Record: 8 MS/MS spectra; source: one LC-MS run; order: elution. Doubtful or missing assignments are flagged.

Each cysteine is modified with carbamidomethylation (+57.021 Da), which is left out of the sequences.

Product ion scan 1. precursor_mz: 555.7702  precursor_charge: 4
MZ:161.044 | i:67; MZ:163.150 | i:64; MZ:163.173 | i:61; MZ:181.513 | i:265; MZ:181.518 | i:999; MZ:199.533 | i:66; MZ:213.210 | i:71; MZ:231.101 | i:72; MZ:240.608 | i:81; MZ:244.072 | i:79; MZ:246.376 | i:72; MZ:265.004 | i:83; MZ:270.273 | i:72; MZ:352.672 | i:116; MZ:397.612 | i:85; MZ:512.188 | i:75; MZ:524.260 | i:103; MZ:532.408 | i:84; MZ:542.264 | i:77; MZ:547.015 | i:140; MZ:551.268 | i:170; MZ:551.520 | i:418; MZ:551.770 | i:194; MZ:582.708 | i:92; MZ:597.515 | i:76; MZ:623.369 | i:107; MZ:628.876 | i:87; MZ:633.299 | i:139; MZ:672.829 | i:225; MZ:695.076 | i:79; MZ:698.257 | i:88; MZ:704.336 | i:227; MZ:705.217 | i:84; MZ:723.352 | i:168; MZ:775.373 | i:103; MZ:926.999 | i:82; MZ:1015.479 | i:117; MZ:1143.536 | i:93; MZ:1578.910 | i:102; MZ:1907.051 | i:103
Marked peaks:
y12 1015.479
y15++ 672.829
y16++ 723.352
b5 633.299
b6 704.336
b6++ 352.672
b7 775.373
p-H2O++++ 551.268
p-NH3++++ 551.520
p-NH3++++ 13C 551.770
Assignment: FREAEAATSNKPGGGSGANAEAK [tentative, 60%]

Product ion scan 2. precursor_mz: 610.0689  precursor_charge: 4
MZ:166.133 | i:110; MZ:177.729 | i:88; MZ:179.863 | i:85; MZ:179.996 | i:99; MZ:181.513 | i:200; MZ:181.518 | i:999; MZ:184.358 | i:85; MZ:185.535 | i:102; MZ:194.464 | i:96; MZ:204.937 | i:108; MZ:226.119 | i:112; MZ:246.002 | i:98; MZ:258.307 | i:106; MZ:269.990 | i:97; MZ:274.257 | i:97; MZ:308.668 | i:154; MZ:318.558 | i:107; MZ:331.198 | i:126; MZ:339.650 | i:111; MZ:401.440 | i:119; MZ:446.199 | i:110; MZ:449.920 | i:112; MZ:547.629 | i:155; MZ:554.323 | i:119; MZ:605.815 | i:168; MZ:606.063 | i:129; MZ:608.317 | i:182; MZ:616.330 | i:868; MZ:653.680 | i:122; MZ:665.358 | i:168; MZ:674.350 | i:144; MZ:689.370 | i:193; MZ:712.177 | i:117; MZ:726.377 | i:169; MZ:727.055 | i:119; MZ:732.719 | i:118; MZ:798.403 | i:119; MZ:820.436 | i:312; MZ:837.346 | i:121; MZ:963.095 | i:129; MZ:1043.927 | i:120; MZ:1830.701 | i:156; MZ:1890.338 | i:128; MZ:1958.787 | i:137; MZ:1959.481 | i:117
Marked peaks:
y3 331.198
y6 616.330
y6++ 308.668
y16++ 820.436
y19+++ 665.358
b7 798.403
y7-H2O 726.377
b2-H2O 226.119
p-NH3++++ 605.815
p-NH3++++ 13C 606.063
Assignment: DKEAPEKPAATKQEAVQPTSPSK [tentative, 60%]

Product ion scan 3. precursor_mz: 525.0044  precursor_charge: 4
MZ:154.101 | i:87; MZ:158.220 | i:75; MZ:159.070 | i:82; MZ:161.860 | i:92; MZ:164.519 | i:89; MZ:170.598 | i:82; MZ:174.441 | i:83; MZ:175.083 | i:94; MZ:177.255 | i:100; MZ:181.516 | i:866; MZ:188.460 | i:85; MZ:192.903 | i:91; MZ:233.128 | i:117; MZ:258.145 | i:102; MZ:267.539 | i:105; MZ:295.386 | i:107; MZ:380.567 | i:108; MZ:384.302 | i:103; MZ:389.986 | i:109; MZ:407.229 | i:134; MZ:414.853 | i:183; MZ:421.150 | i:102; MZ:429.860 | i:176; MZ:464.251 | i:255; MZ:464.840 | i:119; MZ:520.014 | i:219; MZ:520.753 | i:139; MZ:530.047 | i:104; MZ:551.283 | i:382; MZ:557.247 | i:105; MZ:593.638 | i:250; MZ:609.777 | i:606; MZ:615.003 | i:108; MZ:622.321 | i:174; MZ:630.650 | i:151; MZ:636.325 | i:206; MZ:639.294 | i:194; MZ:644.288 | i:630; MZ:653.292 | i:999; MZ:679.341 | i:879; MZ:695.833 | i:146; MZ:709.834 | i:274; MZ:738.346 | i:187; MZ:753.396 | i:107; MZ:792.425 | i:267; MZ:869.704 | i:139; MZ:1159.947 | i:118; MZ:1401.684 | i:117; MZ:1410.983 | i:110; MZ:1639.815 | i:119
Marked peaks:
y3 407.229
y4 464.251
y5 551.283
y6 622.321
y7 679.341
y8 792.425
b12++ 609.777
b13++ 653.292
b14++ 709.834
b15++ 738.346
b13-H2O++ 644.288
p-NH3++++ 520.753
internal GSL 258.145
Assignment: TRDTGGSRDTNGSLGASGPYK [good, 90%]
Monoisotopic mass: 2095.9883 Da
Backbone bonds with an ion: 7 of 20
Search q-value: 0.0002

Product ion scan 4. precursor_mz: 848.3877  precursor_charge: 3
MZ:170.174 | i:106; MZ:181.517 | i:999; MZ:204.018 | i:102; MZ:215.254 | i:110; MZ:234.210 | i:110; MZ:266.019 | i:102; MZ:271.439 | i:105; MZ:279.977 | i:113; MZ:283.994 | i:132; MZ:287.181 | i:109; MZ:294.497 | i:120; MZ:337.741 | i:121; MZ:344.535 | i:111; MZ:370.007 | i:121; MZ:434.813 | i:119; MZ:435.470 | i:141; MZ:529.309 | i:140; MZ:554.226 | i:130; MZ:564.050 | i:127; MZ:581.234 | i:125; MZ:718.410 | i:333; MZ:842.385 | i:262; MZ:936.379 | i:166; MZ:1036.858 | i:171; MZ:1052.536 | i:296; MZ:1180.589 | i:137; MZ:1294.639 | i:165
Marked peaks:
y7 718.410
y10 1052.536
y12 1180.589
y13 1294.639
b9 936.379
b11++ 554.226
b12-NH3++ 581.234
p-H2O+++ 842.385
Assignment: GRDDYASNGNGAANGANGYAATTVQK [tentative, 60%]

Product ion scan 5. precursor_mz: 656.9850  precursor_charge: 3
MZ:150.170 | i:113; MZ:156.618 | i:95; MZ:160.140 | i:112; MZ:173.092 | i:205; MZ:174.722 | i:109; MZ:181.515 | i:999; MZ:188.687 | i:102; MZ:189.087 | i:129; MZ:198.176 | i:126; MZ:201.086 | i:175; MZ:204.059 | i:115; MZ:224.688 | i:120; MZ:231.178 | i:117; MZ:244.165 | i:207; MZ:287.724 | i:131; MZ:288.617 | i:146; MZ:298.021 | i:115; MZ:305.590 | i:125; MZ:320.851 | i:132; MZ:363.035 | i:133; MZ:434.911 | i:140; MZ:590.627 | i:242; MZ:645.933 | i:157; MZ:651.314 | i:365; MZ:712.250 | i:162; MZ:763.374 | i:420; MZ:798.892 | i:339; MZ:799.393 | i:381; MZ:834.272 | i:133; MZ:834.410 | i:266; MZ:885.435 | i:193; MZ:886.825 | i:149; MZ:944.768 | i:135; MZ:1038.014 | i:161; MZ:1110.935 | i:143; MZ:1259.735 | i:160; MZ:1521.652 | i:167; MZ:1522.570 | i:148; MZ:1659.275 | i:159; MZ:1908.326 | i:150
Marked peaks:
y2 244.165
y14++ 763.374
y15++ 798.892
y16++ 834.410
b2 201.086
a2 173.092
p-NH3+++ 651.314
y15++ 13C 799.393
Assignment: AETAAGGQGHTETLSWQPK [good, 90%]
Monoisotopic mass: 1967.9337 Da
Backbone bonds with an ion: 5 of 18
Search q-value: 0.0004

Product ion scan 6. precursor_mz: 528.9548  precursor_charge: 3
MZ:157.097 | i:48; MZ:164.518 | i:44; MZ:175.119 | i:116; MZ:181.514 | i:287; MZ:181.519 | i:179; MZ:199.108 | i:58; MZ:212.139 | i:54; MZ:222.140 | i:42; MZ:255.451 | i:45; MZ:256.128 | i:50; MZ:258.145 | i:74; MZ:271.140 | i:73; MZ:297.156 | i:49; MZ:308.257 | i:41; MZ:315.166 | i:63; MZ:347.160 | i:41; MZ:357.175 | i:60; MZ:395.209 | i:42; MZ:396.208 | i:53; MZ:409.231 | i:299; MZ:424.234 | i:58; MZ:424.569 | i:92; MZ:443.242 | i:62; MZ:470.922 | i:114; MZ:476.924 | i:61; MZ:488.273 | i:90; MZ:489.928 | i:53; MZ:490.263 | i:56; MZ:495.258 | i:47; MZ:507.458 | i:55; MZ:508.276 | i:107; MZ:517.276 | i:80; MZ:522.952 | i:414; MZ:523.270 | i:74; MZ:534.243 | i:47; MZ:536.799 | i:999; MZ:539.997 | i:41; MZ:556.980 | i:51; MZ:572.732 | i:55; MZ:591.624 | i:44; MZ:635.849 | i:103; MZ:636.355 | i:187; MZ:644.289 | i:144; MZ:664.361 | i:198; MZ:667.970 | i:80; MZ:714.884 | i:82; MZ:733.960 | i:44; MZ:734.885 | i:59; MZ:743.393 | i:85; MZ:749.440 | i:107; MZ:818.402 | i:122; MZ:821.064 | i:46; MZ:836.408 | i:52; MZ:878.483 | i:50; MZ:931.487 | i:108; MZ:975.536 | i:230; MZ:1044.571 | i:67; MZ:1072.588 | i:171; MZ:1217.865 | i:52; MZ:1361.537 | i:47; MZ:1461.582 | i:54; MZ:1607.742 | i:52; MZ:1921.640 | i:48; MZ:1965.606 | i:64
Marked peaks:
y1 175.119
y3 409.231
y4 523.270
y5 636.355
y6 749.440
y7 878.483
y8 975.536
y8++ 488.273
y9 1072.588
y9++ 536.799
y11++ 635.849
y12++ 664.361
y12+++ 443.242
y13++ 714.884
y13+++ 476.924
y14++ 743.393
b2 157.097
b3 258.145
b4 315.166
b9 836.408
y14-NH3++ 734.885
b4-H2O 297.156
b6-H2O 495.258
b9-H2O 818.402
b10-H2O 931.487
b11-H2O 1044.571
p-H2O+++ 522.952
internal PT 199.108
internal TGP 256.128
internal TGPT 357.175
Assignment: VGTGPTPPELLNPHR [firm, 99%]
Monoisotopic mass: 1583.8420 Da
Backbone bonds with an ion: 12 of 14
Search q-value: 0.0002

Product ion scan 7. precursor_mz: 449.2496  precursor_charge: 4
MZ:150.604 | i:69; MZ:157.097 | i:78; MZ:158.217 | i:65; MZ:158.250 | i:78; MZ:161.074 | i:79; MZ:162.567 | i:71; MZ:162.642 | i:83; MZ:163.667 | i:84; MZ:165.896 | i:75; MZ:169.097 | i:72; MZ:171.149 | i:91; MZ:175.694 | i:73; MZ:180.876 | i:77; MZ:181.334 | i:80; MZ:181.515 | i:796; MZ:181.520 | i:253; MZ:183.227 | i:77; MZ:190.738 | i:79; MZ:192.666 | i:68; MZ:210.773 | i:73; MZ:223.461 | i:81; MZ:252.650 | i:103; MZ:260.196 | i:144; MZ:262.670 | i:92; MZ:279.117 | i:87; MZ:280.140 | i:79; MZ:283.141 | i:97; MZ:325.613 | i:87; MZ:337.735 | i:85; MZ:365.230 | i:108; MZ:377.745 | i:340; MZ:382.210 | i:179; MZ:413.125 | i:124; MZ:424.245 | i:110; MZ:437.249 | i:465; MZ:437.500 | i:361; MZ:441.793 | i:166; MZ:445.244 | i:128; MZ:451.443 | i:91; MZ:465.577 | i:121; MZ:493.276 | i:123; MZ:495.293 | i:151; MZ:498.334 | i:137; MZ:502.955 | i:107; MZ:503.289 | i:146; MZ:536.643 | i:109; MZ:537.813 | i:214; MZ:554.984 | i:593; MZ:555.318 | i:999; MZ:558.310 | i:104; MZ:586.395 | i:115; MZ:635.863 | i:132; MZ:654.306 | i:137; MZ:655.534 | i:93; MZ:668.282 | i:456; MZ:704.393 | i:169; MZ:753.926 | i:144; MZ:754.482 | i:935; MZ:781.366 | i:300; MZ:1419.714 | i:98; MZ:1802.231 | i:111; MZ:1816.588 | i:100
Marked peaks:
y2 260.196
y5 586.395
y7 754.482
y7++ 377.745
y8++ 441.793
y9++ 498.334
y11++ 635.863
y11+++ 424.245
y12++ 704.393
y13++ 753.926
y13+++ 502.955
y15+++ 554.984
a2 161.074
internal PAN 283.141
internal PANV 382.210
internal HCD 413.125
internal PANVL 495.293
y13+++ 13C 503.289
y15+++ 13C 555.318
Assignment: MGVVHCDIKPANVLLK [firm, 99%]
Monoisotopic mass: 1792.9692 Da
Backbone bonds with an ion: 9 of 15
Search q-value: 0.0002

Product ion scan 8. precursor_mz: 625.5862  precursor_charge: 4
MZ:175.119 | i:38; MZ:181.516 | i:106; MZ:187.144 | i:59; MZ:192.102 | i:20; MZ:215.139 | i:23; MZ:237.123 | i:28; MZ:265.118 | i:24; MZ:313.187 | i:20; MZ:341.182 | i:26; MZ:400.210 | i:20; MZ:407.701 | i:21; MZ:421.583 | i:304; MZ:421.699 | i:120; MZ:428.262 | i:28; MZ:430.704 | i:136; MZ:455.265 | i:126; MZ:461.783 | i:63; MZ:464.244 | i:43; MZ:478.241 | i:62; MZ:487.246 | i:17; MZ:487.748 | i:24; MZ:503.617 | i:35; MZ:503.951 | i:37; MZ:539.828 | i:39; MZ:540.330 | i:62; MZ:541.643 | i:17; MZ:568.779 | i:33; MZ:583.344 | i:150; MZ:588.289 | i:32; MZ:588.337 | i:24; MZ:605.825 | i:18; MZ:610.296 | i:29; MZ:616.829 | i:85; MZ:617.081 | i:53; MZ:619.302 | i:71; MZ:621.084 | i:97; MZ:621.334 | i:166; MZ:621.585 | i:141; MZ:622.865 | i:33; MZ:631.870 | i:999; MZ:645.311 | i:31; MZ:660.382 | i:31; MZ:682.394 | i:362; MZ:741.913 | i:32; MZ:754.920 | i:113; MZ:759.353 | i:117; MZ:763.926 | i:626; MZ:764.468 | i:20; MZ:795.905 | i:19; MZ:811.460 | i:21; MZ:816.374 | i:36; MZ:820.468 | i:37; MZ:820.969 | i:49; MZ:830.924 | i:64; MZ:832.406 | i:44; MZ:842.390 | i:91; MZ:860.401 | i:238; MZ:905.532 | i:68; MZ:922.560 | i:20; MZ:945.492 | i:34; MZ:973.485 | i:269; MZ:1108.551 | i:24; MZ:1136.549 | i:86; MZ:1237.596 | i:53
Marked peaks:
y1 175.119
y4 428.262
y8 922.560
y8++ 461.783
y10++ 539.828
y11++ 583.344
y12++ 631.870
y12+++ 421.583
y13++ 682.394
y13+++ 455.265
y14++ 763.926
y15++ 820.468
b3 400.210
b4 487.246
b5 588.289
b6 645.311
b7 759.353
b8 860.401
b8++ 430.704
b9 973.485
b10 1136.549
b10++ 568.779
b11 1237.596
b11++ 619.302
y8-NH3 905.532
y12-H2O++ 622.865
y14-H2O++ 754.920
y15-H2O++ 811.460
b8-H2O 842.390
b8-H2O++ 421.699
b9-H2O++ 478.241
b11-H2O++ 610.296
a8 832.406
a9 945.492
a10 1108.551
p-H2O++++ 621.084
p-NH3++++ 621.334
internal TL-CO 187.144
internal TL 215.139
internal YT-CO 237.123
internal YT 265.118
internal PSGV 341.182
p-NH3++++ 13C 621.585
y15++ 13C 820.969
Assignment: RGWSTGNTLYTPSGVPIQRPGVR [firm, 99%]
Monoisotopic mass: 2498.3142 Da
Backbone bonds with an ion: 14 of 22
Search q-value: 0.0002

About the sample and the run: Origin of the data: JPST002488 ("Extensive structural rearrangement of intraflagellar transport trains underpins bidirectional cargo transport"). Sample source (organism): Chlamydomonas reinhardtii. Deciliated cilia cross-linked in situ with 1 mM DSSO, acetone precipitated, reduced, alkylated, digested with trypsin/LysC, C18 desalted, fractionated by Superdex 30 size exclusion chromatography; Orbitrap Eclipse LC-MS with FAIMS at several compensation voltages. Experimental condition: strain: CC-4422 (dhc1b-3, mt+); genotype: dhc1b-3 temperature-sensitive dynein-2 heavy chain mutant; material: cilia; treatment: 34 °C for 10 hours, in situ DSSO cross-linking; medium: Tris-acetate-phosphate (TAP); extract: DSSO cross-linked peptides, size exclusion chromatography fraction; fraction: SEC C4. Protease for the digest: trypsin. Instrument: Orbitrap Eclipse.